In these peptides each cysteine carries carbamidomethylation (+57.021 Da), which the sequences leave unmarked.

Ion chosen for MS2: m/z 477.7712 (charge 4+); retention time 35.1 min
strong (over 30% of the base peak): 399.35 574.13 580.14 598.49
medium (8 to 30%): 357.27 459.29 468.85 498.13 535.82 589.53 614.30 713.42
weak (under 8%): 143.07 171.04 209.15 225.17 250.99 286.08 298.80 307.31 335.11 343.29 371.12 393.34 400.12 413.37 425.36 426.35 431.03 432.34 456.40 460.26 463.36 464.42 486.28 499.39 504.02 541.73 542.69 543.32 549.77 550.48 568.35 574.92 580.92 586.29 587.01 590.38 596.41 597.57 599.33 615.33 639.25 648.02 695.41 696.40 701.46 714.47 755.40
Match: GIDLSQVPTGDPLGRVRK, near certain
Elemental formula: C82H142N26O26 | Monoisotopic mass: 1907.0589 Da | Share of listed intensity explained: 76% | Bond coverage: 6 of 17 | Source protein: Dihydrolipoyllysine-residue succinyltransferase component of 2-oxoglutarate dehydrogenase complex (odhB, P16263) | Position in protein: 136-153 | Species: Bacillus subtilis | Residues the ladder does not order: G1-I2, L4-Q6, G10-K18
Peak labels: 499.39 y9++, 549.77 y10++, 598.49 y11++, 580.14 y16+++, 171.04 b2, 286.08 b3, 614.30 b6, 713.42 b7, 357.27 b7++, 589.53 y11-H2O++, 498.13 y14-H2O+++, 535.82 y15-H2O+++, 574.13 y16-H2O+++, 695.41 b7-H2O, 143.07 a2, 399.35 b4 or y11+++, 696.40 b7-H2O isotope, 714.47 b7 isotope

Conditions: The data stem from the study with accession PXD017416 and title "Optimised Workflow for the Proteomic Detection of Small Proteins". Organism: Bacillus subtilis subsp. subtilis str. 168. The sample: strain: 168 trp+; material: cells (intracellular proteins); extract: Lys-C digest; method: LTQ Orbitrap Elite, CID. The method of fragmentation was CID. MS2 resolution: low (0.5 m/z tolerance).